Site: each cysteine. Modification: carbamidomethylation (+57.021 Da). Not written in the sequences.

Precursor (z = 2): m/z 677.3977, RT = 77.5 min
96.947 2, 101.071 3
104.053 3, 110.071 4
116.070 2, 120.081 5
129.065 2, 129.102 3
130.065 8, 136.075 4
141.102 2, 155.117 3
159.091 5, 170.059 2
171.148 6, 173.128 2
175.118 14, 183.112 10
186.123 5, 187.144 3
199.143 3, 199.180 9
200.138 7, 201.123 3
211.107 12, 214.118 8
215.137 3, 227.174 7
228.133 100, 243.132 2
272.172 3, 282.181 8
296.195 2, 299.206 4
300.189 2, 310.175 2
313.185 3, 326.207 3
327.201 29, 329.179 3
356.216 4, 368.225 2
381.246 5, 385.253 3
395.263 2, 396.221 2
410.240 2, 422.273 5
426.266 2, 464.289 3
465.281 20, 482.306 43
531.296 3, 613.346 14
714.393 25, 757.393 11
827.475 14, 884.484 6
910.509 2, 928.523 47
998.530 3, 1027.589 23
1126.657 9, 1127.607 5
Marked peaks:
175.118: y1 +R
385.253: y3 +PL
482.306: y4 +P
613.346: y5 +M
714.393: y6 +T
827.475: y7 +L
928.523: y8 +T
1027.589: y9 +V
1126.657: y10 +V
228.133: b2 +LN
327.201: b3 +V
426.266: b4 +V
368.225: y3-NH3
465.281: y4-NH3
910.509: y8-H2O
211.107: b2-NH3
310.175: b3-NH3
200.138: a2
299.206: a3
171.148: internal-VV-CO
173.128: internal-VT-CO
183.112: internal-VT-H2O
186.123: internal-NV-CO
187.144: internal-TL-CO
199.143: internal-VV
201.123: internal-VT
214.118: internal-NV
215.137: internal-TL
282.181: internal-VVT-H2O
300.189: internal-VVT
313.185: internal-NVV
104.053: Imm-M
Top hit: LNVVTLTMPPLR [0.99]
Modifications: none
Protein match: Sigma-54 dependent transcriptional regulator (atoC, A0A0K2GEN3)
Position in protein: 305-316
Protein's organism: Nitrospira moscoviensis
Neutral mass: 1352.781 Da
Stretches of unproven order: L1-N2, P10-L11

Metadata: Organism of origin: Nitrospira moscoviensis. Sample details: run type: fraction series; strain: M-1; genome: NZ_CP011801.1; material: cells; medium: NOB mineral salts medium with nitrite; setting: membrane bioreactor, steady state; extract: soluble protein fraction, high pH reversed-phase fractionated; fraction: high pH fraction 8. For digestion, trypsin was used. Measurements were performed with Q Exactive as the instrument.